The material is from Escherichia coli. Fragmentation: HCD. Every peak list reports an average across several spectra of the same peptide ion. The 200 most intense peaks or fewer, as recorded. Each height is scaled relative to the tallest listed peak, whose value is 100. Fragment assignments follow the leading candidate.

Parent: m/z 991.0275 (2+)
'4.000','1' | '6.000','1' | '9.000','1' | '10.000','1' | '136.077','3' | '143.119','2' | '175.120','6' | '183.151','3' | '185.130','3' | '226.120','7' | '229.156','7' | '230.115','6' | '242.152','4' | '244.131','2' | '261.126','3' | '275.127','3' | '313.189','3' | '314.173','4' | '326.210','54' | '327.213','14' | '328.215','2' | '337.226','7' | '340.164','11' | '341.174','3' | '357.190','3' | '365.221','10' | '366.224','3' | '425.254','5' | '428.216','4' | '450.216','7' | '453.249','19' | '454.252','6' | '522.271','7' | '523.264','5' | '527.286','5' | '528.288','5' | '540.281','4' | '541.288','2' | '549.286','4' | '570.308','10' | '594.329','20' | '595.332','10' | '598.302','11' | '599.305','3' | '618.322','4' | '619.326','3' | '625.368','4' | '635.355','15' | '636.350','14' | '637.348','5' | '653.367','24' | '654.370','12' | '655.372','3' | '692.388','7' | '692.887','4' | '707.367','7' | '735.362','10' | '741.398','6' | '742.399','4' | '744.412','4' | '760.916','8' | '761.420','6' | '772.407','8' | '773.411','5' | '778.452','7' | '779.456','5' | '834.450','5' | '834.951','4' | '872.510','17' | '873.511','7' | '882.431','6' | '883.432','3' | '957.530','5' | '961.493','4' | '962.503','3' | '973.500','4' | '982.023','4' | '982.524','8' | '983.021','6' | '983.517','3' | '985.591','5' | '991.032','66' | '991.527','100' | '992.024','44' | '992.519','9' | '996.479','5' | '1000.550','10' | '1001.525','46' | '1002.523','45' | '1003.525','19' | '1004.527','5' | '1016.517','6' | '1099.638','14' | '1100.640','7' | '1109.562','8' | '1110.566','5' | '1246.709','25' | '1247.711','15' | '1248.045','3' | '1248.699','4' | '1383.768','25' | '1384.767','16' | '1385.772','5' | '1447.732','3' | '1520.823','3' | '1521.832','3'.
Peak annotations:
| m/z | ion |
|---|---|
| 175.120 | y1 +R |
| 450.216 | y4 +GMS |
| 549.286 | y5 +V |
| 872.510 | y8 +PLL |
| 985.591 | y9 +L |
| 1099.638 | y10 +N |
| 1246.709 | y11 +F |
| 1383.768 | y12 +H |
| 692.388 | y12++ |
| 1520.823 | y13 +H |
| 760.916 | y13++ |
| 834.450 | y14++ +F |
| 185.130 | b2 +LA |
| 314.173 | b3 +E |
| 598.302 | b5 +FH |
| 735.362 | b6 +H |
| 882.431 | b7 +F |
| 996.479 | b8 +N |
| 1109.562 | b9 +L |
| 570.308 | a5 |
| 707.367 | a6 |
| 982.023 | parent-H2O++ |
| 982.524 | parent-NH3++ |
| 991.032 | parent++ |
| 599.305 | b5 iso1 |
| 692.887 | y12++ iso1 |
| 761.420 | y13++ iso1 |
| 834.951 | y14++ iso1 |
| 873.511 | y8 iso1 |
| 883.432 | b7 iso1 |
| 983.021 | parent-NH3++ iso1 |
| 983.517 | parent-NH3++ iso2 |
| 991.527 | parent++ iso1 |
| 992.024 | parent++ iso2 |
| 992.519 | parent++ iso3 |
| 1100.640 | y10 iso1 |
| 1110.566 | b9 iso1 |
| 1247.711 | y11 iso1 |
| 1248.699 | y11 iso2 |
| 1384.767 | y12 iso1 |
| 1385.772 | y12 iso2 |
| 1521.832 | y13 iso1 |
Best match: LAEFHHFNLPLLVGMSR
Certainty: 99%
Next best: none found
Modified residues: none
Intensity explained: 50%
Bonds covered: 11 of 16
Source protein: Dihydropteroate synthase (folP, P0AC13)